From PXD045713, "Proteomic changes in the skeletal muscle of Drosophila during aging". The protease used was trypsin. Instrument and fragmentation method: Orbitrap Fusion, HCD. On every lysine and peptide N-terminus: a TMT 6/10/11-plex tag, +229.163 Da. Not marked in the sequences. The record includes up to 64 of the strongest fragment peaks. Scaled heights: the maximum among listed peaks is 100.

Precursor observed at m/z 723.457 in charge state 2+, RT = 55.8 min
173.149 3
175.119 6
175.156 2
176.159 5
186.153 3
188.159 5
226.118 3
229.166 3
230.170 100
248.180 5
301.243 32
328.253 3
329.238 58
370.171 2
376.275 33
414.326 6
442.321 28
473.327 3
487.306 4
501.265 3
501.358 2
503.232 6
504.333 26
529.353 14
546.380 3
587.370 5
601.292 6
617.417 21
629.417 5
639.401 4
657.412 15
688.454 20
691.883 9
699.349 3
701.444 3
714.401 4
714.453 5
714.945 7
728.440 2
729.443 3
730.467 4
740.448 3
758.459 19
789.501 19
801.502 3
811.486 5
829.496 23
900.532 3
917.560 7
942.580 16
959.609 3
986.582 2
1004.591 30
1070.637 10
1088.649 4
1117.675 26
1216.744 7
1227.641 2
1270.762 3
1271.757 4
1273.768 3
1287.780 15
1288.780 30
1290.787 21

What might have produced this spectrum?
{"VISQTALQK": 0.99}

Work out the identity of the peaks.
230.170 → cleaved tag
329.238 → b1
376.275 → y1
301.243 → a1
1004.591 → y7
442.321 → b2
1117.675 → y8
504.333 → y2
829.496 → b6
617.417 → y3
688.454 → y4
758.459 → b5
789.501 → y5
942.580 → b7
657.412 → b4
529.353 → b3
1070.637 → b8
714.945 → precursor-NH3++
917.560 → y6
414.326 → a2
629.417 → a4
811.486 → b6-H2O
714.453 → precursor-H2O++
639.401 → b4-H2O
487.306 → y2-NH3
730.467 → a5
900.532 → y6-NH3
801.502 → a6
740.448 → b5-H2O
501.358 → a3
986.582 → y7-H2O